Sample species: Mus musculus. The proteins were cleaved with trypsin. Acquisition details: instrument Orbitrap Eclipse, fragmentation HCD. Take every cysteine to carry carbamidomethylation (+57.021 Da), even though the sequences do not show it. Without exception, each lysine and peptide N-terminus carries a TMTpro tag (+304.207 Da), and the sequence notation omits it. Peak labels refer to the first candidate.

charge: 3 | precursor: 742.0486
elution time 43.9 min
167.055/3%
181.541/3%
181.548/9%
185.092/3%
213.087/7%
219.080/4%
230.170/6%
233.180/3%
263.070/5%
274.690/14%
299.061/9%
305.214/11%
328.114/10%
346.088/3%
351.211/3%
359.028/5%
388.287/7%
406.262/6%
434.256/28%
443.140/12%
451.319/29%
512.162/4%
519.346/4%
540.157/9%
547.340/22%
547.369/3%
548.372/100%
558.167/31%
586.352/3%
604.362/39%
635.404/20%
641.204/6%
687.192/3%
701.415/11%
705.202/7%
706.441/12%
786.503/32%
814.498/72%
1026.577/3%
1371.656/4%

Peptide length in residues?
Number of residues: 15.

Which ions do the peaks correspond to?
y1 at 451.319 | y2 at 548.372 | y2^2 at 274.690 | y3 at 635.404 | y4 at 706.441 | b1 at 434.256 | b2 at 547.340 | b3 at 604.362 | b4 at 701.415 | b5 at 814.498 | b7 at 1026.577 | b10 at 1371.656 | b3-H2O at 586.352 | a1 at 406.262 | a2 at 519.346 | a5 at 786.503 | int SP at 185.092 | int PD at 213.087 | int M[Oxidation]A at 219.080 | int DM[Oxidation] at 263.070 | int PDD at 328.114 | int DDD at 346.088 | int PDDD at 443.140 | int PDDDD at 558.167 | int PDDDDM[Oxidation] at 705.202 | intact tag at 305.214

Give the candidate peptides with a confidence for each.
ELGPLPDDDDM[Oxidation]ASPK
Est. probability: 99%

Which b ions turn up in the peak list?
b1, b2, b3, b4, b5, b7 and b10.

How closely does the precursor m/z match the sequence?
The mass error is +0.6 ppm, as the calculated m/z is 742.0481.

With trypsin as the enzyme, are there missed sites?
None.

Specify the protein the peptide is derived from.
Protein polybromo-1 (Pbrm1, Q8BSQ9), residues 624 to 638.